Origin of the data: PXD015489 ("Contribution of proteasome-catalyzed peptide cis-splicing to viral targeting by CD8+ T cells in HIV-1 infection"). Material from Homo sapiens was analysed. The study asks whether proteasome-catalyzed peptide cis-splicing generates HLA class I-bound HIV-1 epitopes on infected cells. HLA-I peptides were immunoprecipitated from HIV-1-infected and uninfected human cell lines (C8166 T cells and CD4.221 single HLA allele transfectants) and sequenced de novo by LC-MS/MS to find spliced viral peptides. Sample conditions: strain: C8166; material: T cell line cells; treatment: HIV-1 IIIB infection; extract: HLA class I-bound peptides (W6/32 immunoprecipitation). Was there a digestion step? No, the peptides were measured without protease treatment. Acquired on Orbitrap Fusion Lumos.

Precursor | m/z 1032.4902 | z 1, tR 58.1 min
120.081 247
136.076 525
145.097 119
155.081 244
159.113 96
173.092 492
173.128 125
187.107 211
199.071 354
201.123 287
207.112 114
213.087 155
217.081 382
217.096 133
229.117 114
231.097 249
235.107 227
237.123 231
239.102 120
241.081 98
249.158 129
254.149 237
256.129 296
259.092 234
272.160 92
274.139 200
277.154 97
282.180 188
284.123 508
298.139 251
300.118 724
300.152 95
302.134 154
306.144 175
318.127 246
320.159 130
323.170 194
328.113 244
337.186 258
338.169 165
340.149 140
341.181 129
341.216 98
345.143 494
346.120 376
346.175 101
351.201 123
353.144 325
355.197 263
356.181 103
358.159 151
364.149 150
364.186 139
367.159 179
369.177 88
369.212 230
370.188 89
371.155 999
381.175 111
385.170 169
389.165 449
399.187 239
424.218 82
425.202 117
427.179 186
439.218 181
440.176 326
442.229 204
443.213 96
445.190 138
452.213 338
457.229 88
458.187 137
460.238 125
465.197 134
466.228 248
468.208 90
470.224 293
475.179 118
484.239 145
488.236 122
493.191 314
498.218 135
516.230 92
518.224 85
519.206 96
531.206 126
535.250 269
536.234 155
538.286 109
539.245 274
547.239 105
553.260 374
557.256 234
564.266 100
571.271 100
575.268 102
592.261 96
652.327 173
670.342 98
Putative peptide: ATESVSLYY (confidence 99%)
Intensity explained: 27%
Bonds covered: 6 of 8
Precursor neutral mass: 1031.483 Da
Order taken from the database: A1-T2
Labelled peaks:
136.076 → Imm-Y
145.097 → a2
173.092 → b2
274.139 → a3
300.118 → internal TES-H2O
302.134 → b3
318.127 → internal TES
345.143 → y2
346.175 → internal SLY-H2O
364.186 → internal SLY
371.155 → b4-H2O
389.165 → b4
460.238 → a5
470.224 → b5-H2O
488.236 → b5
557.256 → b6-H2O
575.268 → b6
670.342 → b7-H2O